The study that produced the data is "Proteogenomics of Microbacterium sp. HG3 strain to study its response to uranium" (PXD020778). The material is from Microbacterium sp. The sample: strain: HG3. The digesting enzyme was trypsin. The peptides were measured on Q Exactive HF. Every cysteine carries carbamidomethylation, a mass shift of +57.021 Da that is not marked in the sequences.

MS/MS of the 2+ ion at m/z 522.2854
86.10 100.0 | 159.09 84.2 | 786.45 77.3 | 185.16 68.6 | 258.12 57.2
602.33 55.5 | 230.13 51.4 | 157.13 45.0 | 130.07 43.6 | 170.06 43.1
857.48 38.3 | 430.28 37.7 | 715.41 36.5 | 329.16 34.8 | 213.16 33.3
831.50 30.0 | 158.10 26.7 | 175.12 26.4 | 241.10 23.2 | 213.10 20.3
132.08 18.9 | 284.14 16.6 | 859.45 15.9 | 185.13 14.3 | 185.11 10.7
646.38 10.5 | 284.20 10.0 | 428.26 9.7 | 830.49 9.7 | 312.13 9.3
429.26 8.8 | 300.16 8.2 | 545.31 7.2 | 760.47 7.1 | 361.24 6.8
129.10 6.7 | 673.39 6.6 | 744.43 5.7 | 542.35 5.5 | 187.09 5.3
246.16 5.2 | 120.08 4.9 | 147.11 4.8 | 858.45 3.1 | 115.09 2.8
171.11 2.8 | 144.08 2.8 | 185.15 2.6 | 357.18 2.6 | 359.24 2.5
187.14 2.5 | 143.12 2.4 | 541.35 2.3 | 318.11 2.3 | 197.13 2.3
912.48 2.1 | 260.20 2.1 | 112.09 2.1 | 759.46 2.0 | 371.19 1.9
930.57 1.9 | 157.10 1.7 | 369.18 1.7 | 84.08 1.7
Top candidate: WAALGDAIAR
Probability: 75%
Also possible: WAALGDALAR - 25%
Ion assignments (best match): 175.12 (y1 +R), 246.16 (y2 +A), 359.24 (y3 +I), 430.28 (y4 +A), 545.31 (y5 +D), 602.33 (y6 +G), 715.41 (y7 +L), 786.45 (y8 +A), 857.48 (y9 +A), 258.12 (b2 +WA), 329.16 (b3 +A), 230.13 (a2), 143.12 (internal LG-CO), 157.13 (internal AL-CO), 171.11 (internal LG), 185.13 (internal AL), 300.16 (internal DAI), 357.18 (internal ALGD), 371.19 (internal DAIA), 86.10 (immonium L/I), 112.09 (immonium R-NH3), 159.09 (immonium W)
Probably mixed in: LVALGVETIK, charge 2, m/z 521.83; its peaks: 147.11 (y1), 213.16 (b2), 260.20 (y2), 284.20 (b3), 361.24 (y3), 646.38 (y6), 759.46 (y7), 830.49 (y8)